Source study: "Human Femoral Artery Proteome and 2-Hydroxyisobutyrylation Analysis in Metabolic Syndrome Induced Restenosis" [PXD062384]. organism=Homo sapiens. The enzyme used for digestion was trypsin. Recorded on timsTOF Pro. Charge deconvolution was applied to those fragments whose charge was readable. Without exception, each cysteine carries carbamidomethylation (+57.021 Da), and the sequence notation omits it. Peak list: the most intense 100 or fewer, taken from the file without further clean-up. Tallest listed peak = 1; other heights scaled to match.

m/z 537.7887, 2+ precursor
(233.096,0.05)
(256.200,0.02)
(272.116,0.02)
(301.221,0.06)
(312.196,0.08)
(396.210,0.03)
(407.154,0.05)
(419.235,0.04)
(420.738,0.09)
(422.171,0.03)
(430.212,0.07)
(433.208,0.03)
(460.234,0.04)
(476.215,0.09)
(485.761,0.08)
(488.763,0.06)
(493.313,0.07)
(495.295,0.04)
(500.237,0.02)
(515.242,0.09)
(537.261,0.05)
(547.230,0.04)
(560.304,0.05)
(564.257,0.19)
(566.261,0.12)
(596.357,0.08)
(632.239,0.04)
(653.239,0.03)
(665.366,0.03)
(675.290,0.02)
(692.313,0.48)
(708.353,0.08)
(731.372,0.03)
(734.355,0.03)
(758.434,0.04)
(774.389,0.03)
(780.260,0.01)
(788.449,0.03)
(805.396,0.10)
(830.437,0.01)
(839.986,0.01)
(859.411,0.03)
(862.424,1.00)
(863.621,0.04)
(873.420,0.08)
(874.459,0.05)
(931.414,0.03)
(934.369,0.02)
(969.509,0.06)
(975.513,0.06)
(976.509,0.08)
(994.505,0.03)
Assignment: VIGLQMGSNR 0.99
PTMs: none | Formula: C44H79N15O14S | Error: -2.2 ppm | Matched intensity: 51% | Cleavages seen: 6 of 9 | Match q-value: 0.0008 | Protein: Transgelin (TAGLN, Q01995) | Residues: 174-183 | Organism: Homo sapiens | Observed mass: 1073.563 Da | Cleavage: one end was not made by the enzyme | Stretches of unproven order: G7-R10
Marked peaks: 862.424 [y8], 692.313 [y6], 564.257 [y5], 805.396 [y7], 493.313 [b5-H2O], 430.212 [internal-GLQM], 975.513 [y9], 547.230 [y5-NH3], 433.208 [y4], 675.290 [y6-NH3]